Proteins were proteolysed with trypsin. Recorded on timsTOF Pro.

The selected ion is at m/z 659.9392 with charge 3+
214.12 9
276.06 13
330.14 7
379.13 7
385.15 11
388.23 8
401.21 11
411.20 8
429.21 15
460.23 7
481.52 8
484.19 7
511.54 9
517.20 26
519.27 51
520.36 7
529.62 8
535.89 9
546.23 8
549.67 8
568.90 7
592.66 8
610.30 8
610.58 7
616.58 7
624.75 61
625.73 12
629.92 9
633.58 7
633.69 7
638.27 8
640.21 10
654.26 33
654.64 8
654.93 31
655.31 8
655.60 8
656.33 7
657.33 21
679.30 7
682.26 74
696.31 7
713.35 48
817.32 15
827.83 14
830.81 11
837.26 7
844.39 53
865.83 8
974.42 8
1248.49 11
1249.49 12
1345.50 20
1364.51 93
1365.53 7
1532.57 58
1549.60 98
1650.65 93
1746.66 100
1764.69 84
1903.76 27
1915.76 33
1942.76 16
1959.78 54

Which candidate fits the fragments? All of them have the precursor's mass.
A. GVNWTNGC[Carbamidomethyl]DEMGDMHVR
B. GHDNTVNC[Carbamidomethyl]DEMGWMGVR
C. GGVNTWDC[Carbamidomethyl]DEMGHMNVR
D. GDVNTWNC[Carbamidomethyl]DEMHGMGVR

GGVNTWDC[Carbamidomethyl]DEMGHMNVR (C). Count of matched b and y ions: 2 for A, 0 for B, 13 for C and 2 for D.

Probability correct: 99%
Fragment ions: b3 (214.12), internal-DC[Carbamidomethyl] (276.06), y3 (388.23), b5-H2O (411.20), b5 (429.21), internal-NTWD (517.20), y4 (519.27), y10^2 (624.75), precursor-NH3^3 (654.26), y5 (656.33), y11^2 (682.26), y6-NH3 (696.31), y6 (713.35), y13-NH3^2 (817.32), y7 (844.39), y10 (1248.49), y10 isotope (1249.49), y11-H2O (1345.50), y12-NH3 (1532.57), y12 (1549.60), y13 (1650.65), y14-H2O (1746.66), y14 (1764.69), y16-NH3 (1903.76)